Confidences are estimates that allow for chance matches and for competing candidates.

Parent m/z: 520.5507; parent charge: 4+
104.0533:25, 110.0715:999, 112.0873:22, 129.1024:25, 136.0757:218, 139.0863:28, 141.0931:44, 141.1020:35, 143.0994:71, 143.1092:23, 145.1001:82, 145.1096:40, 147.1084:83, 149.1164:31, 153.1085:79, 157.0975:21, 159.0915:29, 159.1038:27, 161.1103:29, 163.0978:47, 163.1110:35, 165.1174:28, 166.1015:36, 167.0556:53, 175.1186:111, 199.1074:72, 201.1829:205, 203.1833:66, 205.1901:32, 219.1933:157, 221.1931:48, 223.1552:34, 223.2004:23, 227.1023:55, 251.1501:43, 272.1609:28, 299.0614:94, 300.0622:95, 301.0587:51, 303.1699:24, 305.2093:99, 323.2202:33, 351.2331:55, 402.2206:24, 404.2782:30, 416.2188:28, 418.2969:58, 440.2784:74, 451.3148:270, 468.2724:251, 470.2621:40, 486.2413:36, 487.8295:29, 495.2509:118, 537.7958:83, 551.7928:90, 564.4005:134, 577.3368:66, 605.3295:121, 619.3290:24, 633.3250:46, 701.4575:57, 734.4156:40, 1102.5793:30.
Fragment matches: 110.0715: immonium H, 136.0757: immonium Y, 199.1074: int. PE-CO, 223.1552: int. LH-CO, 227.1023: int. PE, 251.1501: int. LH, 272.1609: int. TGL, 303.1699: b2++, 305.2093: tag ion, 351.2331: y3++, 416.2188: b4++, 440.2784: a1, 451.3148: y1, 468.2724: b1, 486.2413: b6-H2O++, 495.2509: b6++, 551.7928: b7++, 564.4005: y2, 577.3368: a2, 605.3295: b2, 633.3250: b8++, 701.4575: y3, 1102.5793: b7
Candidate: [iTRAQ8plex]-YHPETGLYLHIK[iTRAQ8plex]
Conf.: 99%
Elemental formula: C84[13C]14H151N23[15N]2O24; Calculated monoisotopic mass: 2078.1774 Da; Mass error: -1.8 ppm; Share of listed intensity explained: 58%; Protein match: CSD domain-containing protein (PCOR1329_LOCUS70766, A0ABN9WUR9); Protein positions: 72-83; Precursor neutral mass: 2078.174 Da; Stretches of unproven order: P3-E4, T5-G6

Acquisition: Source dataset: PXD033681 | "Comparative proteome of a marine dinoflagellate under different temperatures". This one is from Prorocentrum donghaiense. Sample conditions: material: cells; medium: K medium in filtered seawater (30 psu); itraq mix: 19, 22, 25 and 28 °C, two biological replicates each. Digested with trypsin. Fragmentation was carried out by HCD, with Q Exactive as the instrument.